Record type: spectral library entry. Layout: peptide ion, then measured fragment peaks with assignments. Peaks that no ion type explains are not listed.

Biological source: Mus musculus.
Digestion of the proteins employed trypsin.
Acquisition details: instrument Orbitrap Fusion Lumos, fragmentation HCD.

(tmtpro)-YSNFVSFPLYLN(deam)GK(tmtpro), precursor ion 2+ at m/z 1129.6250
120.0807 / 139 imm(F), 136.0757 / 101 imm(Y), 211.1450 / 136 int(PL), 305.2144 / 248 intact tag, 374.2091 / 145 int(PLY),
440.2835 / 199 a1, 451.3217 / 237 y1, 468.2798 / 406 b1, 508.3407 / 999 y2, 555.3088 / 135 b2,
623.3694 / 866 y3, 669.3543 / 458 b3, 736.4541 / 233 y4, 788.4252 / 369 a4, 816.4200 / 744 b4,
899.5153 / 193 y5, 915.4941 / 546 b5, 984.5136 / 328 b6-H2O, 1002.5237 / 371 b6, 1109.6498 / 222 y7,
1121.6012 / 178 a7, 1131.5817 / 309 b7-H2O, 1149.5923 / 287 b7
Reliability: 99%

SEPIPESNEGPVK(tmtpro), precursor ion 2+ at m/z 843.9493
189.0872 / 160 a2, 217.0820 / 489 b2, 296.1245 / 147 b3-H2O, 314.1349 / 717 b3, 331.1254 / 74 int(ESN),
427.2208 / 65 b4, 428.1779 / 149 int(PESN), 451.3205 / 899 y1, 550.3889 / 142 y2, 557.2221 / 212 int(PESNE),
622.3347 / 90 y9-NH3++, 630.8424 / 235 y9++, 647.4414 / 659 y3, 704.4634 / 999 y4, 815.4888 / 87 y5-H2O,
833.5005 / 213 y5, 947.5480 / 195 y6, 1016.5761 / 61 y7-H2O, 1017.5533 / 83 y7-NH3, 1034.5803 / 272 y7,
1243.6544 / 62 y9-NH3, 1260.6813 / 311 y9
Reliability: 99%

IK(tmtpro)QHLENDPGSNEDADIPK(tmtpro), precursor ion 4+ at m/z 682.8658
110.0714 / 30 imm(H), 187.0715 / 29 int(DA), 244.0935 / 41 int(EN), 274.6902 / 297 y2++, 305.2147 / 53 intact tag,
356.1559 / 27 int(PGSN), 406.2597 / 59 b4++, 451.3203 / 243 y1, 462.8009 / 66 b5++, 485.1979 / 35 int(PGSNE),
527.3230 / 58 b6++, 546.3958 / 38 b2, 548.3733 / 999 y2, 584.3460 / 48 b7++, 600.2263 / 53 int(PGSNED),
632.8517 / 37 b8-H2O++, 633.3497 / 42 b8-NH3++, 641.8582 / 408 b8++, 674.4522 / 46 b3, 710.3846 / 56 b10-NH3++,
718.8950 / 75 b10++, 719.3947 / 75 b10++ isotope, 753.4055 / 62 b11-H2O++, 762.4113 / 52 b11++, 810.9244 / 37 b12-NH3++,
811.5113 / 55 b4, 819.4304 / 39 b12++, 924.5920 / 34 b5, 1025.9948 / 40 b16-NH3++, 1034.5022 / 88 b16++,
1053.6443 / 29 b6, 1282.7078 / 117 b8
Reliability: 99%